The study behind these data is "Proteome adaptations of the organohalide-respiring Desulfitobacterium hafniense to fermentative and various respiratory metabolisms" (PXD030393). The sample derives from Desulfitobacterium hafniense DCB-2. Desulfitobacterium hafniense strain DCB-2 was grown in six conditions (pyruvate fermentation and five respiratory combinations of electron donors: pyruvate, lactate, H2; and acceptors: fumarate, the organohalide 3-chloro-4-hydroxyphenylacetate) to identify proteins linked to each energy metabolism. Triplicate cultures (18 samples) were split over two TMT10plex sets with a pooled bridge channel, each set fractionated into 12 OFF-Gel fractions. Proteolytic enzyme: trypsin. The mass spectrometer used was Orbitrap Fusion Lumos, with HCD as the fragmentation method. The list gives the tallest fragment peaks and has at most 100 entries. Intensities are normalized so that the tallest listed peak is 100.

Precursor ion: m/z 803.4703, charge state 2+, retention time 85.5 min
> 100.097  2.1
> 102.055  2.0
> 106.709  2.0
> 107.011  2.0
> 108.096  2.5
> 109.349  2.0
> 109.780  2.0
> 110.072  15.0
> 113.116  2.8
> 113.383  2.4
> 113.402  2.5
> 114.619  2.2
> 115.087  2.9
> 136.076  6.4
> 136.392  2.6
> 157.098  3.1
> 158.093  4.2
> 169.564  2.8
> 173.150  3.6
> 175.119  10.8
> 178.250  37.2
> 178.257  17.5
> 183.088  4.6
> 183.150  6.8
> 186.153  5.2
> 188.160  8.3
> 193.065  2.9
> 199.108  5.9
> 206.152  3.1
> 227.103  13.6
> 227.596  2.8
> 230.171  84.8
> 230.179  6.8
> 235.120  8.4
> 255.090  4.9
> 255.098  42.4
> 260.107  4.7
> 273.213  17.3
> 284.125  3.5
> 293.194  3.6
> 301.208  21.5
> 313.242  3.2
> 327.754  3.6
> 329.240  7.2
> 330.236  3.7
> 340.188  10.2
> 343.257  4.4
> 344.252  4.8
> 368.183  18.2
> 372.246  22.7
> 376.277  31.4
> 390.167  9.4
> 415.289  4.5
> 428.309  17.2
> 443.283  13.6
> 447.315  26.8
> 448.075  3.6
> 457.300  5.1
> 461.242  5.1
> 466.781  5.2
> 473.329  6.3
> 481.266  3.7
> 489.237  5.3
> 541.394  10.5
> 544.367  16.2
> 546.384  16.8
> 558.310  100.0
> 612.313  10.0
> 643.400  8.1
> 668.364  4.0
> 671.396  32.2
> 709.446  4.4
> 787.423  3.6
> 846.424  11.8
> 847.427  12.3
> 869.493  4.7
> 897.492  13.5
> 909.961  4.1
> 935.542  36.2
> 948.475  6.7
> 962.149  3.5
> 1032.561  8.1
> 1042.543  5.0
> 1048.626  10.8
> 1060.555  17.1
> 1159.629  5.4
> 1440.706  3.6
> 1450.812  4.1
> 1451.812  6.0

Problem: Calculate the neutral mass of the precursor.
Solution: The neutral mass is 1604.926 Da, from (m/z − 1.00728) × 2.

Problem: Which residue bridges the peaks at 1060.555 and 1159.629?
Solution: Observed 99.074, residue mass 99.068, matched to valine (V).

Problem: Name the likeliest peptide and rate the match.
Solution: (tmt)-AAADLPEYVAK(tmt), probability 0.99

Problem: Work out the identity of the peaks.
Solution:
102.055: imm E
136.076: imm Y
199.108: internal PE-CO
227.103: internal PE
230.171: whole tag
273.213: a1
301.208: b1
340.188: internal LPE
344.252: a2
372.246: b2
376.277: y1
390.167: internal PEY
415.289: a3
443.283: b3
447.315: y2
489.237: internal PEYV
546.384: y3
558.310: b4
643.400: a5
671.396: b5
709.446: y4
869.493: a7
897.492: b7
935.542: y6
1032.561: a8
1042.543: b8-H2O
1048.626: y7
1060.555: b8
1159.629: b9

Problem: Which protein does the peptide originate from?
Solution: Pyruvate:ferredoxin oxidoreductase (Dhaf_0054, B8FY18), residues 631 to 641.

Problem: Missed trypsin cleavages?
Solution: No, none.

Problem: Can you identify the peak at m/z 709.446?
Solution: Ion y4 is the peak at m/z 709.446: the last 4 residues (YVAK), charge 1+.